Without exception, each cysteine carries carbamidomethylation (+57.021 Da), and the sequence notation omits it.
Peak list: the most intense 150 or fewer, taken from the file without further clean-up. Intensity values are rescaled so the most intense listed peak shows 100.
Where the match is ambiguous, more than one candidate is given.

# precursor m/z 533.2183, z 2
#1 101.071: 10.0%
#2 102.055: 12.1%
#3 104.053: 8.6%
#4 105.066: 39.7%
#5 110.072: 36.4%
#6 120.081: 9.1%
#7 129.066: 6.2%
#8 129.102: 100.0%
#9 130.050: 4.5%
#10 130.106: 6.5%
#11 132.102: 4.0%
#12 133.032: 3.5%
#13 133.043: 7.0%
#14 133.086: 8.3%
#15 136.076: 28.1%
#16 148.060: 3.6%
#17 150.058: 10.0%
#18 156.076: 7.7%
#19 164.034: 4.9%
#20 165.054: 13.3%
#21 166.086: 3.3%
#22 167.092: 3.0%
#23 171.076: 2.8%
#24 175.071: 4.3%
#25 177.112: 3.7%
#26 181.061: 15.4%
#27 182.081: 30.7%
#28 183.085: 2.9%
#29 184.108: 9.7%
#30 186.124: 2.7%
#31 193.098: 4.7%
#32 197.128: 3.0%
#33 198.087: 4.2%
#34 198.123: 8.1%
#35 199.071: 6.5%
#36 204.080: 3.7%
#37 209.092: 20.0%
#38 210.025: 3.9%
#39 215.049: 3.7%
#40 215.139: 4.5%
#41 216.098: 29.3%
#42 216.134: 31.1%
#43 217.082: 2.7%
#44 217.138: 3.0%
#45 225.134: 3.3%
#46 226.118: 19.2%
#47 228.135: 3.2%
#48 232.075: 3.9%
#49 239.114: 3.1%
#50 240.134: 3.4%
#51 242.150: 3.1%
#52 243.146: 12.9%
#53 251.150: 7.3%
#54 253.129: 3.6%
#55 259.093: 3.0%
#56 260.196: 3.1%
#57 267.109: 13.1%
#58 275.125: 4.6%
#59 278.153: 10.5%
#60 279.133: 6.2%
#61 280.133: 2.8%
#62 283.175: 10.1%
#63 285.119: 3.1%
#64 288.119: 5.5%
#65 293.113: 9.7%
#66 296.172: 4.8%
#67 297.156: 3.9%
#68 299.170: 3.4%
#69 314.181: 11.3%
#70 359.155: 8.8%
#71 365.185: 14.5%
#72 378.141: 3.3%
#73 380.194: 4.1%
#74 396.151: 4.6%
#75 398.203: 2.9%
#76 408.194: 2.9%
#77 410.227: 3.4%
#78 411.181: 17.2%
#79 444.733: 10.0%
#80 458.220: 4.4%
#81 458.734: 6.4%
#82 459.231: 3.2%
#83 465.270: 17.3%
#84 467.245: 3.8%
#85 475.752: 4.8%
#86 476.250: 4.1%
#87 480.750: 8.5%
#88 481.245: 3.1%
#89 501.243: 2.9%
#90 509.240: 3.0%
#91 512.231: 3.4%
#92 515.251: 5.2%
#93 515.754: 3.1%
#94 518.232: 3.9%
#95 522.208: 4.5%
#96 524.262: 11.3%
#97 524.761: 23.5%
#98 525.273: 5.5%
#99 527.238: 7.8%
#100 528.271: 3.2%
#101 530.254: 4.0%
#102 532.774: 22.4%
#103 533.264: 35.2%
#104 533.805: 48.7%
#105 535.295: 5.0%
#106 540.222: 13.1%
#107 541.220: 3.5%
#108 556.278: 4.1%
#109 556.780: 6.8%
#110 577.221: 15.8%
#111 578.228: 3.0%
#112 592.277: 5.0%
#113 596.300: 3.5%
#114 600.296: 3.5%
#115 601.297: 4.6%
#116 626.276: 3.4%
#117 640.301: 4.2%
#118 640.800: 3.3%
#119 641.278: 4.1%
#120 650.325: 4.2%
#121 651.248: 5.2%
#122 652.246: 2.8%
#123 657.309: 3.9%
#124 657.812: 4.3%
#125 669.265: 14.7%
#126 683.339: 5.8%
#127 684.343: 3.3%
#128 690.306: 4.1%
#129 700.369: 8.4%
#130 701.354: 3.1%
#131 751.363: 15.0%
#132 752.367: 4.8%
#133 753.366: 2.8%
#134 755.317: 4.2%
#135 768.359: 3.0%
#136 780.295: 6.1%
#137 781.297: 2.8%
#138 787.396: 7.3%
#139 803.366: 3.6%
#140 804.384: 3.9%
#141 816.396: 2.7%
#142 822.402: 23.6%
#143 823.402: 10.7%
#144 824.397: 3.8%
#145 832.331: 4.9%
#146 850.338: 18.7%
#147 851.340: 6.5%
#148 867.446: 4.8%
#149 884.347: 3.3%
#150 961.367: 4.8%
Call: SQCLHEEY [99%]
Calculated monoisotopic mass: 1064.4233 Da | Share of listed intensity explained: 19% | Cleavages seen: 6 of 7 | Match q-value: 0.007 | Source protein: Very-long-chain 3-oxoacyl-CoA reductase (HSD17B12, Q53GQ0) | Position in protein: 213-220 | Species: Homo sapiens | Precursor neutral mass: 1064.422 Da | Residues the ladder does not order: S1-Q2
Annotated peaks:
101.071 imm(Q)
102.055 imm(E)
110.072 imm(H)
133.043 imm(C(cam))
136.076 imm(Y)
182.081 y1
183.085 y1 M+1
198.087 b2-18
199.071 b2-17
216.098 b2
293.113 y2-18
577.221 y4
578.228 y4 M+1
626.276 b5
690.306 y5
755.317 b6
832.331 y6-18
850.338 y6
851.340 y6 M+1
884.347 b7
961.367 y7-17

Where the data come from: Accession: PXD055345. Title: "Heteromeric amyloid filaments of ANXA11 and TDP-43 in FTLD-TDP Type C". Source organism: Homo sapiens. Conditions of this sample: material: prefrontal cortex, sarkosyl-insoluble filament extract; clinical group: FTLD-TDP type C; extract: sarkosyl-insoluble, chymotrypsin digest; fraction: 1. Proteolytic enzyme: chymotrypsin. Spectra were acquired by HCD fragmentation; the instrument was Q Exactive Plus.